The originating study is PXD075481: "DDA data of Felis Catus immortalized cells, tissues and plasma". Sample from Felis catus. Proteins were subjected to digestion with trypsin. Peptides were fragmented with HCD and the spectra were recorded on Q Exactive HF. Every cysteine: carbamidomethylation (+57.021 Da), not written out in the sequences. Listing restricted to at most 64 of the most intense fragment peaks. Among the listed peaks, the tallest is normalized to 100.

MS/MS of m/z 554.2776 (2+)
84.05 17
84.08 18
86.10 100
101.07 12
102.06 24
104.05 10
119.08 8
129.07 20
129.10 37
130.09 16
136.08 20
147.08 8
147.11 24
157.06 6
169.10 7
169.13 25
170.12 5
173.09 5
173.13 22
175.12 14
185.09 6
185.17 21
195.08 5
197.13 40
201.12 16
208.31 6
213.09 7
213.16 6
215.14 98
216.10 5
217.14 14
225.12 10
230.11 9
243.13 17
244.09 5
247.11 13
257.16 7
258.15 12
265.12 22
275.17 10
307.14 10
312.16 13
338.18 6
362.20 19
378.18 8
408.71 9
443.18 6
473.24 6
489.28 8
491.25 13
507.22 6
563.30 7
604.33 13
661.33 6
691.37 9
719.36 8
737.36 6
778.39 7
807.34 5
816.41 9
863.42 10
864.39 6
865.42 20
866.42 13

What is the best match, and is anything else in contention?
EISSSIESQK
Confidence: near certain
Competing matches: none

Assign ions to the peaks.
86.10 Imm-L/I | 215.14 a2 | 129.10 y1-H2O | 102.06 a1 | 147.11 y1 | 173.13 int IS-CO | 865.42 y8 | 362.20 y3 | 84.08 Imm-K-NH3 | 243.13 b2 | 84.05 Imm-E-H2O | 201.12 int IS | 130.09 y1-NH3 | 491.25 y4 | 604.33 y5 | 312.16 b3-H2O | 101.07 Imm-Q | 258.15 y2-NH3 | 275.17 y2 | 225.12 b2-H2O | 691.37 y6 | 257.16 y2-H2O | 778.39 y7 | 473.24 y4-H2O | 216.10 int SQ

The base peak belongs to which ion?
m/z 86.10 is assigned as Imm-L/I, that is, the immonium ion of leucine or isoleucine.